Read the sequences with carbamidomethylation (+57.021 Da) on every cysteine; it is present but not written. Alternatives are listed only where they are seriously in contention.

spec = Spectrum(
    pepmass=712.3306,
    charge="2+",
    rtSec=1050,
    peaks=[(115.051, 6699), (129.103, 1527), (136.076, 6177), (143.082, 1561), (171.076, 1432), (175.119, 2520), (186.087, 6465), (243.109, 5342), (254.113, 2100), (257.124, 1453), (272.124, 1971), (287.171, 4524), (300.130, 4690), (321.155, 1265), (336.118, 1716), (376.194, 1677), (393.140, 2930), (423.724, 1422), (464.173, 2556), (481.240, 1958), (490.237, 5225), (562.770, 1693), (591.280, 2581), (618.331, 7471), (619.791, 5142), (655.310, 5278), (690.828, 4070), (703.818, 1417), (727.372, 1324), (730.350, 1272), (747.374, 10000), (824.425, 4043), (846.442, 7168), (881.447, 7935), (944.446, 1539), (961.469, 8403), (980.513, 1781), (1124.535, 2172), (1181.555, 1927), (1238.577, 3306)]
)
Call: [+43.0058]-AAGGYDVEKNNSR, 99%
Modifications: carbamylation on the N-terminus
Chemical formula: C57H90N20O23
Matched intensity: 74%
Cleavages seen: 11 of 12
Source protein: Histone H1.5 (H1-5, P16401)
Ions assigned:
115.051 → b1
136.076 → immonium Y
175.119 → y1
186.087 → b2
243.109 → b3
300.130 → b4
336.118 → int GYD
376.194 → y3
393.140 → int GGYD
423.724 → y7++
481.240 → y8++
490.237 → y4
562.770 → y9++
591.280 → y10++
618.331 → y5
619.791 → y11++
655.310 → y12++
703.818 → parent-NH3++
730.350 → y6-NH3
747.374 → y6
846.442 → y7
944.446 → y8-NH3
961.469 → y8
1124.535 → y9
1181.555 → y10
1238.577 → y11

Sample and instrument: Sample from Homo sapiens. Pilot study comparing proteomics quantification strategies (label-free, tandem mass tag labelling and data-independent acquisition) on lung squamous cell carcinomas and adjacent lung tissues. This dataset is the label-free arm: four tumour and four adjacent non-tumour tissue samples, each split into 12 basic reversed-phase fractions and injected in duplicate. Sample details: material: lung tissue; clinical group: lung squamous cell carcinoma tumor; method: label-free LC-MS/MS, Q Exactive, basic reversed-phase fractionation; fraction: bRPLC fraction 09. Fragmentation used: HCD.